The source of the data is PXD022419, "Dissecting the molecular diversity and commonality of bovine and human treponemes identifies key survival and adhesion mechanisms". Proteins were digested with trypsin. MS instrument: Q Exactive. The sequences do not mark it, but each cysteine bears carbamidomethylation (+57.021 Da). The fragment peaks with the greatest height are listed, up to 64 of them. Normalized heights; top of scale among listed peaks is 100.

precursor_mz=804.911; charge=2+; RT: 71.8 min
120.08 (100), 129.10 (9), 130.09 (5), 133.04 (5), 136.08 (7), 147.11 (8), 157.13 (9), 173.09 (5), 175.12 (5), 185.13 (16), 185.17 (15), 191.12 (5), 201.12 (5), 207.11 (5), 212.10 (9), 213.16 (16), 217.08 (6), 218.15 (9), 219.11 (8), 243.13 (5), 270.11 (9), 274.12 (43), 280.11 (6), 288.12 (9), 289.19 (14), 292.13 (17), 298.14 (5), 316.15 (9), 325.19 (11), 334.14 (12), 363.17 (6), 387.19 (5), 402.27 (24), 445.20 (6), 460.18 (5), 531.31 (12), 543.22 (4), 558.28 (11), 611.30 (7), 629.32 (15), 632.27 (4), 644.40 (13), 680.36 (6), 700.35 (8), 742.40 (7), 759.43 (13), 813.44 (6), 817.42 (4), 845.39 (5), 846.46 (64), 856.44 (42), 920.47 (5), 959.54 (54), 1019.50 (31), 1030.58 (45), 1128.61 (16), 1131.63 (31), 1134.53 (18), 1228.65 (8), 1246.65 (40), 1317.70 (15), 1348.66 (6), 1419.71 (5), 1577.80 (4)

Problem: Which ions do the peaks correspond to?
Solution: y_1 +K (147.11) | y_2 +A (218.15) | y_3 +A (289.19) | y_4 +L (402.27) | y_5 +E (531.31) | y_6 +L (644.40) | y_7 +D (759.43) | y_8 +S (846.46) | y_9 +L (959.54) | y_10 +A (1030.58) | y_11 +T (1131.63) | y_12 +D (1246.65) | y_13 +A (1317.70) | b_3 +GSF (292.13) | b_4 +A (363.17) | y_1-H2O (129.10) | y_1-NH3 (130.09) | y_2-NH3 (201.12) | y_7-NH3 (742.40) | y_12-H2O (1228.65) | b_3-H2O (274.12) | b_5-H2O (460.18) | b_7-H2O (632.27) | internal AL-CO (157.13) | internal TA (173.09) | internal AL (185.13) | internal FA-CO (191.12) | internal DT (217.08) | internal FA (219.11) | internal LE (243.13) | internal ADT-H2O (270.11) | internal ADT (288.12) | internal LSD-H2O (298.14) | internal LSD (316.15) | internal FAD (334.14) | internal ALSD (387.19) | internal SDLE (445.20) | imm F (120.08)

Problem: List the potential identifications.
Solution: GSFADTALSDLELAAK
Estimated confidence: 0.99
Other possibilities: -

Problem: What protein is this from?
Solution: UDP-N-acetylmuramoylalanine--D-glutamate ligase (murD, A0AAE6IUK7, Treponema phagedenis), residues 312 to 327.